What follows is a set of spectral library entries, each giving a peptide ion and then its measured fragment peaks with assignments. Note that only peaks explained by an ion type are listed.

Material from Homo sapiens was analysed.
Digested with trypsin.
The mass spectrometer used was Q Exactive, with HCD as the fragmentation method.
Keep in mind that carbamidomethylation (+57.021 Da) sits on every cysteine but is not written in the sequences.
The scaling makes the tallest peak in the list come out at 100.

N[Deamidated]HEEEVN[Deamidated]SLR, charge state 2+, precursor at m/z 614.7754
86.097;86 "imm. L/I"
110.071;19 "imm. H"
175.119;46 "y1"
225.098;66 "a2"
235.083;11 "b2-H2O"
236.066;16 "b2-NH3"
253.093;100 "b2"
375.234;26 "y3"
382.135;28 "b3"
490.261;12 "y4"
557.263;27 "y9 2+"
605.768;39 "prec-H2O 2+"
718.369;20 "y6"
847.416;50 "y7"
976.456;63 "y8"
Posterior probability: 99%

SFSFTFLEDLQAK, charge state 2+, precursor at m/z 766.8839
120.081;67 "imm. F"
129.102;16 "y1-H2O"
147.112;16 "y1"
200.102;11 "internal-QA"
201.123;23 "y2-NH3"
207.112;100 "a2"
218.149;11 "y2"
221.128;9 "internal-FT-CO"
229.117;14 "internal-DL"
235.107;50 "b2"
243.133;11 "internal-LE"
249.123;10 "internal-FT"
304.129;28 "b3-H2O"
322.139;17 "b3"
329.181;10 "y3-NH3"
346.208;10 "y3"
459.291;14 "y4"
574.320;14 "y5"
703.361;26 "y6"
816.446;30 "y7"
963.512;39 "y8"
1064.558;35 "y9"
1211.634;12 "y10"
1298.661;19 "y11"
Posterior probability: 99%

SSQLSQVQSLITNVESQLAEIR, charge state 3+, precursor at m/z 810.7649
175.119;26 "y1"
201.123;9 "internal-LS"
216.097;35 "internal-SQ"
228.134;9 "internal-QV"
285.119;9 "b3-H2O"
288.202;29 "y2"
303.129;21 "b3"
311.170;9 "internal-SQL-H2O"
315.165;12 "internal-SQV"
329.181;13 "internal-SQL"
416.213;20 "b4"
417.249;19 "y3"
428.251;8 "internal-LSQV"
488.281;32 "y4"
503.244;8 "b5"
601.366;27 "y5"
712.365;8 "b7-H2O"
729.426;23 "y6"
816.455;64 "y7"
945.496;100 "y8"
1040.531;10 "b10-H2O"
1044.567;25 "y9"
1058.545;11 "b10"
1158.607;29 "y10"
1242.631;10 "y11-NH3"
1259.657;45 "y11"
1372.742;16 "y12"
Posterior probability: 99%